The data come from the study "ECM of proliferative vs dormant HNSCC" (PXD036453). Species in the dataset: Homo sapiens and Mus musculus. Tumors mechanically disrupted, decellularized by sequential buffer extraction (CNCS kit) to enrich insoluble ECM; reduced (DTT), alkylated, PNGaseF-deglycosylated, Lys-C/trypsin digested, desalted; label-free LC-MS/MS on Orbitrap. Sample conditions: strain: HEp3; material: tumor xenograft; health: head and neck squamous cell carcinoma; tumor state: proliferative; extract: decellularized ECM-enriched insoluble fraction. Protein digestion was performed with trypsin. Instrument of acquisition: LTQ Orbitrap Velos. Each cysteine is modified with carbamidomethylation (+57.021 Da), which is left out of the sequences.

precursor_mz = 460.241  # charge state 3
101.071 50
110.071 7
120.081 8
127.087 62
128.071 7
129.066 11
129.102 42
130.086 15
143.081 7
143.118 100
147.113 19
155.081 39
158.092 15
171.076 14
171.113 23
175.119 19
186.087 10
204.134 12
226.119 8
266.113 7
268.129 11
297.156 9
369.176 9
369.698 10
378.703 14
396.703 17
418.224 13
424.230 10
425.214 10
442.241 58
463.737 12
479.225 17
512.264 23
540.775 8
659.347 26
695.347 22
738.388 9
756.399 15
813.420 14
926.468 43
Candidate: GLQGPP(ox)GPP(ox)GREGK (75%)
Observed mass: 1377.701 Da
Labelled peaks: imm(Q) (101.07), GP-CO internal (127.09), y1-H2O (129.10), y1-NH3 (130.09), P(ox)G-CO internal (143.08), a2 (143.12), y1 (147.11), GP internal (155.08), QG-CO internal (158.09), P(ox)G internal (171.08), b2 (171.11), QG internal (186.09), y2 (204.13), GPP(ox) internal (268.13), y7-H2O 2+ (369.70), y7 2+ (378.70), PP(ox)GR internal (424.23), y9 2+ (463.74), y10 2+ (512.26), y11 2+ (540.78), y6 (659.35), y7-H2O (738.39), y7 (756.40), y8 (813.42), y9 (926.47)